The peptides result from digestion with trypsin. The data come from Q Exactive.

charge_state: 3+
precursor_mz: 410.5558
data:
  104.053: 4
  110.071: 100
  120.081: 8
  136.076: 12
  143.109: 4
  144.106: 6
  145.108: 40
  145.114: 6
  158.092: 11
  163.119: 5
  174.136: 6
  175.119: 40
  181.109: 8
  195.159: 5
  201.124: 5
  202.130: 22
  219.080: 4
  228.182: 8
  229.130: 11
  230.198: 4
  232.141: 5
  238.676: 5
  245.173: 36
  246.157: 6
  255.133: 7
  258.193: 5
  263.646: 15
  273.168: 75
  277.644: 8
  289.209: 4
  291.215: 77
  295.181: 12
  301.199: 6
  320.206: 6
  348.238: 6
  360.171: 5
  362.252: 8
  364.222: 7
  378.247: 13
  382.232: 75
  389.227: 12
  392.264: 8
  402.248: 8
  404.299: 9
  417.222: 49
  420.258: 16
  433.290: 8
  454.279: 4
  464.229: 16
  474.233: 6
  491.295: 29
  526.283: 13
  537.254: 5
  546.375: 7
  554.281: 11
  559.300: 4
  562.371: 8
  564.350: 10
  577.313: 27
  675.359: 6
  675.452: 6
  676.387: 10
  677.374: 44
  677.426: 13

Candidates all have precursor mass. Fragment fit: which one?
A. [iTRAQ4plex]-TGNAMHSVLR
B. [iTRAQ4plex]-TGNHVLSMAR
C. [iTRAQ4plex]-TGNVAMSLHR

B
The matched b and y ions number 3 for A, 8 for B and 3 for C.

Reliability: 99%
Explained peaks:
y1 175.119
y4 464.229
y5 577.313
y6 676.387
b1 246.157
b3 417.222
b4 554.281
b4++ 277.644
y1-NH3 158.092
y2-NH3 229.130
y3-NH3 360.171
y5-H2O 559.300
b4-NH3 537.254
a3 389.227
a4 526.283
imm(M) 104.053
imm(H) 110.071
intact tag 145.108